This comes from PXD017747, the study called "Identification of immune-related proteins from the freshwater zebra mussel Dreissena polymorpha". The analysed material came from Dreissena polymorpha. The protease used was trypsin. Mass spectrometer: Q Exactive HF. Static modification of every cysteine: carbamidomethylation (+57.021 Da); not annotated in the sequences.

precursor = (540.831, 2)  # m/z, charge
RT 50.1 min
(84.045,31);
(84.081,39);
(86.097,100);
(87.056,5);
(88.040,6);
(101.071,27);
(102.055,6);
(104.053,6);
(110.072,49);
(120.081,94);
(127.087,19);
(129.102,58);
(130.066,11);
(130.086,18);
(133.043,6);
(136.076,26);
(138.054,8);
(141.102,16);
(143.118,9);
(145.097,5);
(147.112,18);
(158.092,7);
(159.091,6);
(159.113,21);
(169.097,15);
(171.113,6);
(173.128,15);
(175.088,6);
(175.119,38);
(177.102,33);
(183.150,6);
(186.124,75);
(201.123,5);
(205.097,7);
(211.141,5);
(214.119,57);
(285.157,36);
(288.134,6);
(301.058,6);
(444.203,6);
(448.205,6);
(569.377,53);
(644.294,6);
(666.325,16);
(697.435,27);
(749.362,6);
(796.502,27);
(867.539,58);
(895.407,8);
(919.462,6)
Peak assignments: 175.119 y1; 569.377 y5; 697.435 y6; 796.502 y7; 867.539 y8; 214.119 b2; 285.157 b3; 158.092 y1-NH3; 87.056 a1; 186.124 a2; 143.118 int VA-CO; 171.113 int VA; 84.045 imm. Q-NH3; 86.097 imm. L/I; 101.071 imm. Q
Peptide matches:
  NVAVQPILAR (prob. 99%)
Theoretical neutral mass: 1079.6451 Da
Explained intensity: 49%
Cleavages seen: 5 of 9
Protein: UNC-45/Cro1/She4 central domain-containing protein (DPMN_069519, A0A9D3YZN4)
Observed mass: 1079.647 Da
Order not shown by the fragments: N1-V2, P6-A9